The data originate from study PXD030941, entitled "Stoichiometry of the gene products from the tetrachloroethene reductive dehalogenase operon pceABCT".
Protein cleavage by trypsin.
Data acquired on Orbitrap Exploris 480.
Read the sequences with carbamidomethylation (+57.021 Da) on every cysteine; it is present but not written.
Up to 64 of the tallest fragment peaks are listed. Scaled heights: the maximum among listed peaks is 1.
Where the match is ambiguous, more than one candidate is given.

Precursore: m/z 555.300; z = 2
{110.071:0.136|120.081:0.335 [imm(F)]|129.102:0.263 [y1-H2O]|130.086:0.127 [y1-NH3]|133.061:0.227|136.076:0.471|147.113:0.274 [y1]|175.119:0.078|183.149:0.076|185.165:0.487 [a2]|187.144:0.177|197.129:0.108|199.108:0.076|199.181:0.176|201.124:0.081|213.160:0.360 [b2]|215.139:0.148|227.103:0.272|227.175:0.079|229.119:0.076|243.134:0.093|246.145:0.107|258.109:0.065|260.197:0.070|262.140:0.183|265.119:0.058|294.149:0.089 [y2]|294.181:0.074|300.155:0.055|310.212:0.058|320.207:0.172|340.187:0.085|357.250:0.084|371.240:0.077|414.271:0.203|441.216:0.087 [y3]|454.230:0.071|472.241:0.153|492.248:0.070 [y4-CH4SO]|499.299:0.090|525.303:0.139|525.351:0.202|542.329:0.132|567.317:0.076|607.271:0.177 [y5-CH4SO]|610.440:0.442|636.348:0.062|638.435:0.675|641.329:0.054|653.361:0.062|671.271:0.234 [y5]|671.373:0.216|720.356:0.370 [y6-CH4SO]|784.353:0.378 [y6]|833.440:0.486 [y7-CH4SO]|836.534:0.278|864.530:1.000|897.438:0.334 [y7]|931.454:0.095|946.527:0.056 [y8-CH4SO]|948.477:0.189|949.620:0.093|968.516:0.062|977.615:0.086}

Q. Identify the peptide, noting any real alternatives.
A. VLIIDDFM[Oxidation]K
Certainty: 99%
Looks chimeric with: LTIADAMNYEQGPIK/3 at m/z 555.28, with 215.14 -> b2 | 260.20 -> y2 | 357.25 -> y3 | 414.27 -> y4 | 542.33 -> y5 | 671.37 -> y6 | 948.48 -> y8